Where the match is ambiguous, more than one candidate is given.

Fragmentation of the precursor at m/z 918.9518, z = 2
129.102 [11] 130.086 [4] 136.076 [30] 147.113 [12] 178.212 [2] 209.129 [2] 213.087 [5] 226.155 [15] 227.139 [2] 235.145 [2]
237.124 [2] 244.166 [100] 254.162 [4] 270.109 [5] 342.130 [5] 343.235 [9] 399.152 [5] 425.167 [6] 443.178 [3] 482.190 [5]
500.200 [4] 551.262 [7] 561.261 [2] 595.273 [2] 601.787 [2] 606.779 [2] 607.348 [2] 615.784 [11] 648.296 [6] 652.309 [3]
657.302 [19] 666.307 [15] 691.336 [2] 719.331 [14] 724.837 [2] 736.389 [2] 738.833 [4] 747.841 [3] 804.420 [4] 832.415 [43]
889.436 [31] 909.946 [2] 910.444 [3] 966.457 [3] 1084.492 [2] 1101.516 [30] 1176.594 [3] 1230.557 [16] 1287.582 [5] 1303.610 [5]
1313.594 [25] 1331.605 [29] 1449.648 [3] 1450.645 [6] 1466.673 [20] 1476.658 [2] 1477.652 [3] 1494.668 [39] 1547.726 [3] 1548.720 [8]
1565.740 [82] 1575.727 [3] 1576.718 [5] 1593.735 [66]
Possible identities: no peptide assigned
Observed mass: 1835.889 Da

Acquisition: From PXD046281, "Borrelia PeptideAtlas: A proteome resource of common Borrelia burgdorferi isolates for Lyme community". The specimen is from Borreliella burgdorferi. Conditions of this sample: run type: fraction series; strain: B31-5A4; extract: total proteome, high pH reversed-phase fractionation; fraction: fraction 3.